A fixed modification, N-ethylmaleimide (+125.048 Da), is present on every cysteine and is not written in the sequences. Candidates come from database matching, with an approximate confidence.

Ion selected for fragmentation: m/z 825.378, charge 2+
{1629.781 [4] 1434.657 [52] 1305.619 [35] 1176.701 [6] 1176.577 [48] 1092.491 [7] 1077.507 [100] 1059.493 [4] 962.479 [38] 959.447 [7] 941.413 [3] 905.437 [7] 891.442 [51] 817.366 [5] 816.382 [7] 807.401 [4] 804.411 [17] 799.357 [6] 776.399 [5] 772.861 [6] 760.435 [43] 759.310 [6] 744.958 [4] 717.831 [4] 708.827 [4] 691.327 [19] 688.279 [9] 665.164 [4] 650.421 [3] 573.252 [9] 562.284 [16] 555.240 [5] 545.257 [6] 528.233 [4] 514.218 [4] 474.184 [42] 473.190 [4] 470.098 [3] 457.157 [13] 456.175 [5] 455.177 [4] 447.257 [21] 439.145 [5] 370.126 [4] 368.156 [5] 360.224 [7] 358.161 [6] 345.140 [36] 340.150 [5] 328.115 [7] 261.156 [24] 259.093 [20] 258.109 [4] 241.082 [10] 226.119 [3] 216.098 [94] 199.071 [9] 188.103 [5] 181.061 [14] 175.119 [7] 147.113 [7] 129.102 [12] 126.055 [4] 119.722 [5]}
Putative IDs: {"SQEEVDASLEDSVNK": "99%"}
Mods: none
Theoretical neutral mass: 1648.7428 Da
Organism: Drosophila melanogaster
Explained peaks: y1-H2O (129.102), y1 (147.113), a2 (188.103), b2-NH3 (199.071), b2 (216.098), internal EE-H2O (241.082), internal QE (258.109), internal EE (259.093), y2 (261.156), b3-NH3 (328.115), internal EEV-H2O (340.150), b3 (345.140), internal EEV (358.161), y3 (360.224), y4 (447.257), b4-H2O (456.175), b4-NH3 (457.157), internal EEVD (473.190), b4 (474.184), y5-NH3 (545.257), b5-H2O (555.240), y5 (562.284), b5 (573.252), b6 (688.279), y6 (691.327), y13-H2O²⁺ (708.827), y13²⁺ (717.831), b7 (759.310), y14-H2O²⁺ (772.861), y7 (804.411), y8 (891.442), b9-H2O (941.413), y9 (962.479), y10-H2O (1059.493), y10 (1077.507), y11 (1176.577), y12 (1305.619), y13 (1434.657)

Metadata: Sample from Drosophila melanogaster. Digested with trypsin. Fragment spectra were generated by HCD and measured on Q Exactive Plus.